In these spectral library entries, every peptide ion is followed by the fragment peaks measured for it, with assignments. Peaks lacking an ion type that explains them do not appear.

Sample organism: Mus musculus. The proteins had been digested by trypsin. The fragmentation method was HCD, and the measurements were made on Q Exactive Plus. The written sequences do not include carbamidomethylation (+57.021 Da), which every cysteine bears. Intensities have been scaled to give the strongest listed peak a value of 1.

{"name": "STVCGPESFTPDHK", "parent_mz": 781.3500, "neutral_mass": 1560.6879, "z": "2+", "peak_list": [[110.071,0.406,"immonium H"],[120.080,0.184,"immonium F"],[129.102,0.513,"y1-H2O"],[130.085,0.169,"y1-NH3"],[133.043,0.242,"immonium C(cam)"],[147.112,0.340,"y1"],[161.091,0.157,"a2"],[171.076,0.381,"b2-H2O"],[173.128,0.289,"internal TV-CO"],[189.086,0.447,"b2"],[201.122,0.149,"internal TV"],[218.059,0.081,"internal CG"],[227.101,0.200,"internal PE"],[232.110,0.513,"internal VC-CO"],[260.104,0.357,"internal VC"],[266.160,0.150,"y2-H2O"],[270.144,0.771,"b3-H2O"],[284.170,0.614,"y2"],[288.153,0.080,"b3"],[350.145,0.151,"internal PDH"],[478.240,0.187,"y4-H2O"],[496.250,0.903,"y4"],[529.249,0.077,"y9 2+"],[597.299,0.290,"y5"],[637.775,0.178,"y11 2+"],[744.365,0.238,"y6"],[813.383,0.077,"y7-H2O"],[831.395,0.423,"y7"],[1057.490,0.610,"y9"],[1096.508,0.162,"y10-H2O"],[1114.510,1.000,"y10"],[1257.521,0.182,"y11-NH3"],[1274.542,0.574,"y11"]]}
Estimated confidence: 99%

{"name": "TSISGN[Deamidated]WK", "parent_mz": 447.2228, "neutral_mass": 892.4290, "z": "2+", "peak_list": [[74.060,0.342,"a1"],[84.081,0.141,"immonium K-NH3"],[86.097,1.000,"immonium L/I"],[129.102,0.192,"y1-H2O"],[130.086,0.095,"y1-NH3"],[147.112,0.187,"y1"],[159.091,0.169,"immonium W"],[161.091,0.231,"a2"],[171.076,0.058,"b2-H2O"],[189.086,0.175,"b2"],[316.163,0.045,"y2-NH3"],[333.190,0.243,"y2"],[505.234,0.057,"y4"],[592.270,0.227,"y5"],[705.355,0.109,"y6"],[792.381,0.041,"y7"]]}
Estimated confidence: 98%

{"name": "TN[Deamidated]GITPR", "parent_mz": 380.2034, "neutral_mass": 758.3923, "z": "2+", "peak_list": [[70.066,0.182,"immonium P"],[74.061,1.000,"a1"],[86.097,0.508,"immonium L/I"],[112.087,0.037,"immonium R-NH3"],[143.117,0.089,"internal GI-CO"],[171.113,0.031,"internal GI"],[175.119,0.226,"y1"],[197.128,0.032,"internal IT-H2O"],[199.070,0.084,"b2-H2O"],[215.139,0.039,"internal IT"],[217.081,0.114,"b2"],[255.144,0.097,"y2-NH3"],[272.171,0.149,"y2"],[274.103,0.031,"b3"],[373.219,0.343,"y3"],[486.303,0.100,"y4"],[543.323,0.258,"y5"],[658.349,0.250,"y6"]]}
Estimated confidence: 99%